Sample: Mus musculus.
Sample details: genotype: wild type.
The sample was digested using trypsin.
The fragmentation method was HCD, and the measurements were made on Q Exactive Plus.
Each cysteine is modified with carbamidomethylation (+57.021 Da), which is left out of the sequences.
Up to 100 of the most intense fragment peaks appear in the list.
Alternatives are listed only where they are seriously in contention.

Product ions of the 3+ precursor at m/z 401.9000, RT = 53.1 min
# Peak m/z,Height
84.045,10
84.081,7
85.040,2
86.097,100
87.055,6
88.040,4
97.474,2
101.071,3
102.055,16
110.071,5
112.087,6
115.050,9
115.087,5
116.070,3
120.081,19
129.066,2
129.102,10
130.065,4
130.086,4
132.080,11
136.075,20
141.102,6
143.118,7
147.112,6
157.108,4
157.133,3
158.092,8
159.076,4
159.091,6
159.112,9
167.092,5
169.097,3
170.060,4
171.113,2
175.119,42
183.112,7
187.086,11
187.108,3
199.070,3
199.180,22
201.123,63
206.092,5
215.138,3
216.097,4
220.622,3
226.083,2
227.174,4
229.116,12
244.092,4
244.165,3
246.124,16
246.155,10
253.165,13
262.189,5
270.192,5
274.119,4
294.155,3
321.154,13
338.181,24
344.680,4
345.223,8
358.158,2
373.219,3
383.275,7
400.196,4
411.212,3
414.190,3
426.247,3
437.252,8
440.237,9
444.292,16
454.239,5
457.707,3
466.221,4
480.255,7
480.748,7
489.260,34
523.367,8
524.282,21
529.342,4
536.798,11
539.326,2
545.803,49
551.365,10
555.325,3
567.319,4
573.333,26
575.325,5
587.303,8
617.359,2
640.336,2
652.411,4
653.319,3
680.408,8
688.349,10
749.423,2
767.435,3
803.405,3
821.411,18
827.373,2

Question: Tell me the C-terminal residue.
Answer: Arginine (R).

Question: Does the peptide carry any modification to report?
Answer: No, none to report.

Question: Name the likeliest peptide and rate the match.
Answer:
- LIRPAESVYR (0.99)

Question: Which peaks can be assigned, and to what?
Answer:
Imm-E-H2O	84.045
Imm-L/I	86.097
Imm-E	102.055
Imm-R-NH3	112.087
Imm-Y	136.075
int PA-CO	141.102
y1-H2O+	157.108
y1-NH3+	158.092
int SV-CO	159.112
int PA	169.097
y1+	175.119
int SV	187.108
a2+	199.180
b2+	227.174
int IR	270.192
y2-NH3+	321.154
y2+	338.181
b3+	383.275
y7++	411.212
y3+	437.252
int RPAE	454.239
y8-H2O++	480.255
y8-NH3++	480.748
y8++	489.260
a5+	523.367
y4+	524.282
y9-H2O++	536.798
y9++	545.803
b5+	551.365
a6+	652.411
y5+	653.319
b6+	680.408
b7-H2O+	749.423
b7+	767.435
y7-H2O+	803.405
y7+	821.411

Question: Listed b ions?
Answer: b2, b3, b5, b6 and b7.

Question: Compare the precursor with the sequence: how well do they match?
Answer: The theoretical m/z is 401.8997, which gives an error of +0.8 ppm.

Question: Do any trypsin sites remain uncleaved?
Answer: The peptide contains none.

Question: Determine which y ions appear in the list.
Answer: y1, y2, y3, y4, y5, y7, y8 and y9.